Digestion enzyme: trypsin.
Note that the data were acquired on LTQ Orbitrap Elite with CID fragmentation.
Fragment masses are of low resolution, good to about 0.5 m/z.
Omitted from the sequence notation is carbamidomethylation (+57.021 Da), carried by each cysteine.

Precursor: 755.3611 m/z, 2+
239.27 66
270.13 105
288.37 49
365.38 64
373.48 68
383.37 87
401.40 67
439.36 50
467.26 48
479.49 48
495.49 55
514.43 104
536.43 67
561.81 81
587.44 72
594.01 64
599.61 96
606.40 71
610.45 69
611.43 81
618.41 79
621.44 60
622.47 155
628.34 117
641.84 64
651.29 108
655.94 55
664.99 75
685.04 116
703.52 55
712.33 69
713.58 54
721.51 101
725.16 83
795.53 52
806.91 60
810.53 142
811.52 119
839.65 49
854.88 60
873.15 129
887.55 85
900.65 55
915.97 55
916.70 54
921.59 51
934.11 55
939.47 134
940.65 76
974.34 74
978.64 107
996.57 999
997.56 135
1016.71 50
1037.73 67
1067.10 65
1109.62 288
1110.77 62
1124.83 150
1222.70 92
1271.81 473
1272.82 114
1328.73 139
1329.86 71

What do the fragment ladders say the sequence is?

The precursor ion (m/z 755.3611, charge 2+) has a neutral mass of 1508.708 Da.

y ladder, starting at 19.018 for water plus a proton, read from the C-terminus:
y2 239.27: +220.25 = a gap that fits G + Y (order open)
y(n) 610.45: +371.18 = an unassigned stretch
y(n) 810.53: +200.08 = a gap that fits A + E, or L/I + S, or T + V (order open)
y(n) 939.47: +128.94 = E
y(n) 996.57: +57.10 = G
y(n) 1109.62: +113.05 = L/I
y(n) 1222.70: +113.08 = L/I
MH+ - last y ion: 287.01 = a gap that fits M + R, or T + W (order open)

From a start of one proton (1.007), the b ions read from the N-terminal end:
b(n) 288.37: +287.36 = a gap that fits M + R, or T + W (order open)
b(n) 401.40: +113.03 = L/I
b(n) 514.43: +113.03 = L/I
b(n) 900.65: +386.22 = an unassigned stretch
b(n) 1037.73: +137.08 = H
b(n) 1124.83: +87.10 = S
b(n) 1271.81: +146.98 = F
b(n) 1328.73: +56.92 = G
Between the last b ion and the whole peptide (MH+ - H2O): 162.97 = Y

From these steps alone: {287.36}LLGE{200.08}HSFGY. L is written for L/I.

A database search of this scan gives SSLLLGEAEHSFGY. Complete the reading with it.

287.36: SSL, 287.148 by calculation
200.08: AE, 200.080 by calculation
The whole peptide comes to 1508.715 Da, against 1508.708 measured.

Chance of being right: 99%
Peak annotations:
y9 996.57
b12 1271.81
y10 1109.62
b11 1124.83
y7 810.53
b13 1328.73
y9 iso1 997.56
y8 939.47
b12 iso1 1272.82
b3-H2O 270.13
b5 514.43
y6-H2O 721.51
y11 1222.70
b4-H2O 383.37
y8 iso1 940.65
b13 iso1 1329.86
y5 610.45
a4 373.48
b4 401.40
b10 1037.73
y2 239.27
y10 iso1 1110.77
b9 900.65
y8-H2O 921.59
b3 288.37